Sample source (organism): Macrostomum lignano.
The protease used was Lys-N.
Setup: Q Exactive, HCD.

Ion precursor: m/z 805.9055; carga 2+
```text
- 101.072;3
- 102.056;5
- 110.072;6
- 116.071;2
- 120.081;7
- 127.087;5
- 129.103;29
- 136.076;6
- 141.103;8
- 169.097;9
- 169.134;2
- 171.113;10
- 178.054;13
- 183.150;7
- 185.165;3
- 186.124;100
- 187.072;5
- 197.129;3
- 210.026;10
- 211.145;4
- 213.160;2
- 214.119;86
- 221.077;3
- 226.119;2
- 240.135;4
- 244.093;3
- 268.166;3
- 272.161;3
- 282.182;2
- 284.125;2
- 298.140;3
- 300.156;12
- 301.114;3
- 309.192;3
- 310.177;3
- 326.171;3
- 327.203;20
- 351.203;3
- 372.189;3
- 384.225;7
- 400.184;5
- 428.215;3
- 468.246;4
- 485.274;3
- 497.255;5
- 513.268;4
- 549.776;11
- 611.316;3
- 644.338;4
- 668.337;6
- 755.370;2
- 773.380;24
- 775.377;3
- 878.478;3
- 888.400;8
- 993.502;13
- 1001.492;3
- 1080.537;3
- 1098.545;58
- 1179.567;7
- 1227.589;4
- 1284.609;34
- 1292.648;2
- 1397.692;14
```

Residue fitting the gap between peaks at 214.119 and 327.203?
The step is 113.084; leucine or isoleucine (L/I) has residue mass 113.084 and matches it.

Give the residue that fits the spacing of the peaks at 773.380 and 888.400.
Gap: 115.020 | Match: aspartate (D) | Residue mass: 115.027

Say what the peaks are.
{"221.08": "y2 +DS", "644.34": "y6", "773.38": "y7 +E", "888.40": "y8 +D", "1001.49": "y9 +I", "1098.55": "y10 +P", "549.78": "y10++", "1227.59": "y11 +E", "1284.61": "y12 +G", "1397.69": "y13 +I", "214.12": "b2 +NV", "327.20": "b3 +I", "384.23": "b4 +G", "513.27": "b5 +E", "755.37": "y7-H2O", "1080.54": "y10-H2O", "309.19": "b3-H2O", "310.18": "b3-NH3", "186.12": "a2", "485.27": "a5", "171.11": "int IG", "183.15": "int PI-CO", "185.17": "int VI-CO", "187.07": "int GE", "211.15": "int PI", "213.16": "int VI", "268.17": "int GPI", "284.13": "int GEP", "300.16": "int IGE", "326.17": "int PID", "611.32": "int PIDER", "668.34": "int PIDERG", "102.06": "imm. E"}

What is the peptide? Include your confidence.
* NVIGEPIDERGPIDS (99%)

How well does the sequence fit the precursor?
Using the theoretical m/z of 805.9047, one obtains an error of +1.0 ppm.

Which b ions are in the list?
b2, b3, b4 and b5.